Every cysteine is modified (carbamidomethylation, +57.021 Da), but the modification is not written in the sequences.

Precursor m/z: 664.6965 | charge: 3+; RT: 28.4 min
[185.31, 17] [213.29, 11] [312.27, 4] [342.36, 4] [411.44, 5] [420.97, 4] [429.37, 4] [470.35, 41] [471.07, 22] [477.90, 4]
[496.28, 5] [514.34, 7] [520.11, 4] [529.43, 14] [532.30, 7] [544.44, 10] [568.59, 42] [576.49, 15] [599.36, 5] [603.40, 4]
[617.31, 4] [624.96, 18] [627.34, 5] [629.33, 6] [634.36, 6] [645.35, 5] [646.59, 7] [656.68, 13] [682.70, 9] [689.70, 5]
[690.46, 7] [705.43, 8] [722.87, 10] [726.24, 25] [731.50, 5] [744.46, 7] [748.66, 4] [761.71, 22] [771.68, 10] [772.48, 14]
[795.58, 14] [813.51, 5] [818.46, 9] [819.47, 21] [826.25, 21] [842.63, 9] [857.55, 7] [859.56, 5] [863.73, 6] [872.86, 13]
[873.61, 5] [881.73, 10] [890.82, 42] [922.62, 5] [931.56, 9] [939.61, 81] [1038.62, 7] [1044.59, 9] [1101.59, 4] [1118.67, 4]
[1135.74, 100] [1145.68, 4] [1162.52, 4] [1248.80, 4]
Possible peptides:
  IVEEASDIPVPANKPVTGR - confident
Molecular formula: C87H146N24O29
Theoretical neutral mass: 1991.0688 Da
Precursor mass error: -0.5 ppm
Intensity explained: 63%
Order not fixed by the main ion series: I1-V2, N13-K14, P15-R19
Ions assigned:
m/z 529.43: y5
m/z 771.68: y7
m/z 842.63: y8
m/z 939.61: y9
m/z 470.35: y9++
m/z 1038.62: y10
m/z 520.11: y10++
m/z 1135.74: y11
m/z 568.59: y11++
m/z 1248.80: y12
m/z 624.96: y12++
m/z 682.70: y13++
m/z 726.24: y14++
m/z 761.71: y15++
m/z 826.25: y16++
m/z 890.82: y17++
m/z 213.29: b2
m/z 342.36: b3
m/z 629.33: b6
m/z 744.46: b7
m/z 857.55: b8
m/z 477.90: b9++
m/z 922.62: y9-NH3
m/z 185.31: a2
m/z 514.34: a5

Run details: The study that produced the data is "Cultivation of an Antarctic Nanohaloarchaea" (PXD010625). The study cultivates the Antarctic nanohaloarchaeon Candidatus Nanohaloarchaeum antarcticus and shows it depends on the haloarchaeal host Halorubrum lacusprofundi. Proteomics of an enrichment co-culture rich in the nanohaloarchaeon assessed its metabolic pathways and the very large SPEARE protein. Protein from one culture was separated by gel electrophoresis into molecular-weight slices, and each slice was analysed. Sample conditions: run type: fraction series; organism: Candidatus Nanohaloarchaeum antarcticus with Halorubrum lacusprofundi (enrichment co-culture); material: cells (whole cell protein extract); extract: SDS-PAGE gel slice, in-gel trypsin digest; fraction: gel slice 52-95 kDa. Proteolysis was carried out with trypsin. The mass spectrometer was Orbitrap Fusion Lumos. Fragments were measured at unit resolution, so match them within 0.5 m/z.